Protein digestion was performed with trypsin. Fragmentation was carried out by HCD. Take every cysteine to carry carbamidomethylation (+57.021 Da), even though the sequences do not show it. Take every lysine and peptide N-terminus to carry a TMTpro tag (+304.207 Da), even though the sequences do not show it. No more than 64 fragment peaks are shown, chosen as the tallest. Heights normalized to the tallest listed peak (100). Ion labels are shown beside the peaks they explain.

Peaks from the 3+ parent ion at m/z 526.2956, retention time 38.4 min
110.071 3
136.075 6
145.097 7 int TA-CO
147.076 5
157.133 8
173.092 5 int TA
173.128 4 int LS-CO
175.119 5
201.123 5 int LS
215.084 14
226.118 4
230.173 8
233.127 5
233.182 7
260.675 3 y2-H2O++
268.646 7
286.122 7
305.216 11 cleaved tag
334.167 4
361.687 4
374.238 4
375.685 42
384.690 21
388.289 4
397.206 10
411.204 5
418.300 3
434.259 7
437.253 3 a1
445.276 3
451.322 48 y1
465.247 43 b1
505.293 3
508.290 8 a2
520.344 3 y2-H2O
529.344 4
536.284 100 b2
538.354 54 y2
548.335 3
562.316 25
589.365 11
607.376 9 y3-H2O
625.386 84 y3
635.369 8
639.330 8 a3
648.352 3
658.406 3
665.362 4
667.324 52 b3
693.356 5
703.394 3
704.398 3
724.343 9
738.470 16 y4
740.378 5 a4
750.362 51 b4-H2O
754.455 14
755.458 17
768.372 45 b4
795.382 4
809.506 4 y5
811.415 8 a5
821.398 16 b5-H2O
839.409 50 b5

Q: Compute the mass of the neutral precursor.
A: In daltons, 1575.865, from (m/z − 1.00728) × 3.

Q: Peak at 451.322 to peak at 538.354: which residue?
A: Gap of 87.032 observed, consistent with residue mass 87.032 for serine (S).

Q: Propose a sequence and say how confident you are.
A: CAMTALSSK
Confidence: firm, 99%